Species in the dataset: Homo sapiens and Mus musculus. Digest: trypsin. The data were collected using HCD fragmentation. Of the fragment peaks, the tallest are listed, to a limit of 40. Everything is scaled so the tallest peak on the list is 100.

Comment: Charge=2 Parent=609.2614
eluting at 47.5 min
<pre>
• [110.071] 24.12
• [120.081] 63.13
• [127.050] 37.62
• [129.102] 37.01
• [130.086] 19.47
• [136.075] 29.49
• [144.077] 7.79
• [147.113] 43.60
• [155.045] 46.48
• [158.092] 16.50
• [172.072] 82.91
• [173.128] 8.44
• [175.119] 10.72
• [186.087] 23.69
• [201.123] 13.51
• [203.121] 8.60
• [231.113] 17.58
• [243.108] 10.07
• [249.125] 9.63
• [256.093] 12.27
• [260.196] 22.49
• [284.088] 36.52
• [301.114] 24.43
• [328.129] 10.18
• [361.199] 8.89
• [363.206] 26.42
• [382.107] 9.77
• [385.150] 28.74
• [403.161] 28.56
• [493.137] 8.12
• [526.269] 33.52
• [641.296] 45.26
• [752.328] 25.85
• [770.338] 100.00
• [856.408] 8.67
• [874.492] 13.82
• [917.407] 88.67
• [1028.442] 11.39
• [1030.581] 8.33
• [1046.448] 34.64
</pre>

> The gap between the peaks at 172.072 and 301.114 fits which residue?
The difference is 129.042, which corresponds to glutamate (E), residue mass 129.043.

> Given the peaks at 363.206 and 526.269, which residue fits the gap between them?
The spacing of 163.063 matches tyrosine (Y), whose residue mass is 163.063.

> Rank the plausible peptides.
1. GNEFEDYCLK: confident, 99%

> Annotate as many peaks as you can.
147.113  y1
260.196  y2
363.206  y3
526.269  y4
641.296  y5
770.338  y6
917.407  y7
1046.448  y8
172.072  b2
301.114  b3
129.102  y1-H2O
130.086  y1-NH3
752.328  y6-H2O
1028.442  y8-H2O
155.045  b2-NH3
284.088  b3-NH3
144.077  a2
382.107  internal DYC
120.081  immonium F
136.075  immonium Y

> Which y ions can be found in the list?
y1, y2, y3, y4, y5, y6, y7 and y8.

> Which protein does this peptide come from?
Probable ATP-dependent RNA helicase DDX6 (DDX6, P26196, Homo sapiens), residues 95 to 104 (not unique: other genes encoding it, 1).

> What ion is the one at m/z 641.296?
The peak at m/z 641.296 comes from y5, that is, the last 5 residues (DYCLK), charge 1+.